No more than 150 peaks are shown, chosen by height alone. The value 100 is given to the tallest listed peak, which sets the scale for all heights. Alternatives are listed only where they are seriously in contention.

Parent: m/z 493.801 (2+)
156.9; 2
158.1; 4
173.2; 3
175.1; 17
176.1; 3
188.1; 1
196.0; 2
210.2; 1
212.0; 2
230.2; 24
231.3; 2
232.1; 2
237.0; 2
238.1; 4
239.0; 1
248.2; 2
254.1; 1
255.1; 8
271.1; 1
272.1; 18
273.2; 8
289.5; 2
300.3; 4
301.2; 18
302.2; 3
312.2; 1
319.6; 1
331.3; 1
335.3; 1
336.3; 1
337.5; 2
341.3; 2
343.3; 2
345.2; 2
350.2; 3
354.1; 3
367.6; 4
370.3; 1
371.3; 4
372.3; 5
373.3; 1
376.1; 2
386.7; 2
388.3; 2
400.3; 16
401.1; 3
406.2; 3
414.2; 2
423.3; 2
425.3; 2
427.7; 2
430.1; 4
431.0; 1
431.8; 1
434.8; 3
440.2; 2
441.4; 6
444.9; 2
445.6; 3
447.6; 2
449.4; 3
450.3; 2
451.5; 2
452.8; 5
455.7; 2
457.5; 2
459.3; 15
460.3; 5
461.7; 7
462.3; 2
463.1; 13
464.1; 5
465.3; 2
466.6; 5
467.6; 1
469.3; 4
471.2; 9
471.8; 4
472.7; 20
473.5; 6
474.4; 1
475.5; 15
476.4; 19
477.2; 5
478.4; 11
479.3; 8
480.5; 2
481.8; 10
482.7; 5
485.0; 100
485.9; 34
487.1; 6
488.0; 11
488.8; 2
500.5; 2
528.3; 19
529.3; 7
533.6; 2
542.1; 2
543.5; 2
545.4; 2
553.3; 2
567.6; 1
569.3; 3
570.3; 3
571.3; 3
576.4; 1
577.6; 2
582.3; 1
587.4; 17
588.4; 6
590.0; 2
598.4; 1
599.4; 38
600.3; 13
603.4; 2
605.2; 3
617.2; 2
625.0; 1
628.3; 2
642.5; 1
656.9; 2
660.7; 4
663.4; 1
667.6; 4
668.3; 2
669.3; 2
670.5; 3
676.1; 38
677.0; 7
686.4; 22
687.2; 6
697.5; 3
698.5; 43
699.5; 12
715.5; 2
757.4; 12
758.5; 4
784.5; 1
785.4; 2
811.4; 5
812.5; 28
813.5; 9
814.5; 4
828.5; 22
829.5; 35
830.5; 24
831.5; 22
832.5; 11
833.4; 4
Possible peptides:
- (tmt)-AVQAVNR, probability 99%
Mods: a TMT 6/10/11-plex tag on the N-terminus; Formula: C39[13C]4H76N13[15N]O12; Calculated monoisotopic mass: 985.5872 Da; Explained intensity: 43%; Bond coverage: 6 of 6; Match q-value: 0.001; Species: Homo sapiens; Precursor neutral mass: 985.587 Da; Stretches of unproven order: none
Explained peaks:
mz,ion
175.1,y1
459.3,y4
230.2,y4^2+
587.4,y5
686.4,y6
301.2,b1
400.3,b2
528.3,b3
599.4,b4
698.5,b5
812.5,b6
158.1,y1-NH3
272.1,y2-NH3
371.3,y3-NH3
570.3,y5-NH3
372.3,a2
485.0,p-H2O^2+
460.3,y4 M+1
529.3,b3 M+1
588.4,y5 M+1
600.3,b4 M+1
687.2,y6 M+1
699.5,b5 M+1
813.5,b6 M+1

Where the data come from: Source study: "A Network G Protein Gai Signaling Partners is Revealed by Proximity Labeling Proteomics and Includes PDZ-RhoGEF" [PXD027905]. The sample was sourced from Homo sapiens. Protein cleavage by trypsin. Recorded with CID fragmentation (instrument: Orbitrap Fusion). MS2 resolution: low (0.5 m/z tolerance).